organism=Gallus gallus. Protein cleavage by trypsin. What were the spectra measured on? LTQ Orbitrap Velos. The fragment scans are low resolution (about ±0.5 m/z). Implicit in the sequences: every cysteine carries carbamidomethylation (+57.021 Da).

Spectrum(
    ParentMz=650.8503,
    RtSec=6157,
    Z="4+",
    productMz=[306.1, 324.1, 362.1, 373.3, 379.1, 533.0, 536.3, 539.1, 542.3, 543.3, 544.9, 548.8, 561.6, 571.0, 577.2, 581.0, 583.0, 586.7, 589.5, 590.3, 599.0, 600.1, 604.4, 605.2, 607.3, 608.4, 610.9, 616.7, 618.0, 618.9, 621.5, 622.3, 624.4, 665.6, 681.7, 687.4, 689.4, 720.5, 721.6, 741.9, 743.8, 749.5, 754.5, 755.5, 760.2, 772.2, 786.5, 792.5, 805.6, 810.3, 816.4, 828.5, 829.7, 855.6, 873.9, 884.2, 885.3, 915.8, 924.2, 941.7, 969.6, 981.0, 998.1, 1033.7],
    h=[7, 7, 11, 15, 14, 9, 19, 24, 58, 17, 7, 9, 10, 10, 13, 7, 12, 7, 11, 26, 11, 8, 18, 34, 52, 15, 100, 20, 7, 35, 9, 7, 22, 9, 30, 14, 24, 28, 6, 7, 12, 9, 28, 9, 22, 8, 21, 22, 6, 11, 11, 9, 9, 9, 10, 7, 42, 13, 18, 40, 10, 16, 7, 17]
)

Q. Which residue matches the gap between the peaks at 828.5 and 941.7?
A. The residue mass of leucine or isoleucine (L/I) is 113.1, which matches the gap of 113.2.

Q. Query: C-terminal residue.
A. Arginine (R).

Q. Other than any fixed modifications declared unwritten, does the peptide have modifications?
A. No modification to report.

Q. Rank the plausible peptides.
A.
1) ADHPFLFLIKHNPTNTIVYFGR [high]

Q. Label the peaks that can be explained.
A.
b3-H2O: 306.1
b3: 324.1
y3: 379.1
y4: 542.3
y4 iso1: 543.3
b14^3: 544.9
y5-NH3: 624.4
y6: 754.5
y6 iso1: 755.5
y20^3: 805.6
b14^2: 816.4
b7: 828.5
y7: 855.6
b15^2: 873.9
b16^2: 924.2
b8: 941.7
y8: 969.6
b17^2: 981.0